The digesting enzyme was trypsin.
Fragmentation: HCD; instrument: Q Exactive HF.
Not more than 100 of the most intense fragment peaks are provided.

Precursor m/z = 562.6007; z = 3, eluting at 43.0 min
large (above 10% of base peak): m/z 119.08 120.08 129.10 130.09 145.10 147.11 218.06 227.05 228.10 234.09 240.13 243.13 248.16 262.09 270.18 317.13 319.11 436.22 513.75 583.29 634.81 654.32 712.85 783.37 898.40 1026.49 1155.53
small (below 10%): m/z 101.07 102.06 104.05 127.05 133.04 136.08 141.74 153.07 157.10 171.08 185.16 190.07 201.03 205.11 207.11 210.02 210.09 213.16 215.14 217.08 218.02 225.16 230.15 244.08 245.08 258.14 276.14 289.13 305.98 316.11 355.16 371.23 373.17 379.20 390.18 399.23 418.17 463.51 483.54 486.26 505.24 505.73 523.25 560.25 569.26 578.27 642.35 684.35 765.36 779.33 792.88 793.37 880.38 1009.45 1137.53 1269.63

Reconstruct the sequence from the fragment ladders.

Precursor: m/z 562.6007; charge: 3+; neutral mass: 1684.780 Da.

y series, read from the C-terminus, beginning at water plus a proton (19.018):
y1 147.11: +128.09 = K
y2 248.16: +101.05 = T
y3 379.20: +131.04 = M
y4 436.22: +57.02 = G
y5 583.29: +147.07 = F
y6 654.32: +71.03 = A
y7 783.37: +129.05 = E
y8 898.40: +115.03 = D
y9 1026.49: +128.09 = K
y10 1155.53: +129.04 = E
Delta mass, final y ion to intact peptide (MH+): 530.26 = a gap of unknown composition

The b ions, taken from the N-terminus, build up from a proton (1.007):
b2 262.09: +261.08 = a gap that fits C(+57.02) + T, or M(+15.99) + N (order open)
b3 319.11: +57.02 = G
b4 418.17: +99.06 = V

The complement of y 1155.53 lies 113.09 from b 418.17: L/I

So far the sequence reads {261.08}GVLEKDEAFGMTK, with masses in place of the unread parts. I and L are not distinguished.

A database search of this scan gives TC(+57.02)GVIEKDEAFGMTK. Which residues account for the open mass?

TC(+57.02) weighs 261.078, for the gap of 261.08.
Its calculated mass is 1684.780 Da, and the precursor gives 1684.780.

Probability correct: 99%
What each peak is: 147.11 = y1; 248.16 = y2; 379.20 = y3; 436.22 = y4; 583.29 = y5; 654.32 = y6; 783.37 = y7; 898.40 = y8; 1026.49 = y9; 513.75 = y9++; 1155.53 = y10; 578.27 = y10++; 634.81 = y11++; 684.35 = y12++; 712.85 = y13++; 792.88 = y14++; 262.09 = b2; 319.11 = b3; 418.17 = b4; 129.10 = y1-H2O; 130.09 = y1-NH3; 230.15 = y2-H2O; 765.36 = y7-H2O; 1009.45 = y9-NH3; 505.24 = y9-NH3++; 1137.53 = y10-H2O; 569.26 = y10-H2O++; 244.08 = b2-H2O; 234.09 = a2; 390.18 = a4; 157.10 = GV internal; 185.16 = VI-CO internal; 190.07 = C(+57.02)G-CO internal; 213.16 = VI internal; 215.14 = IE-CO internal; 217.08 = DE-CO internal; 218.06 = C(+57.02)G internal; 240.13 = EK-H2O internal; 243.13 = IE internal; 245.08 = DE internal; 258.14 = EK internal; 270.18 = GVI internal; 276.14 = AFG internal; 316.11 = DEA internal; 317.13 = C(+57.02)GV internal; 371.23 = IEK internal; 373.17 = EKD internal; 399.23 = GVIE internal; 486.26 = IEKD internal; 102.06 = Imm-E; 104.05 = Imm-M; 120.08 = Imm-F; 133.04 = Imm-C(cam)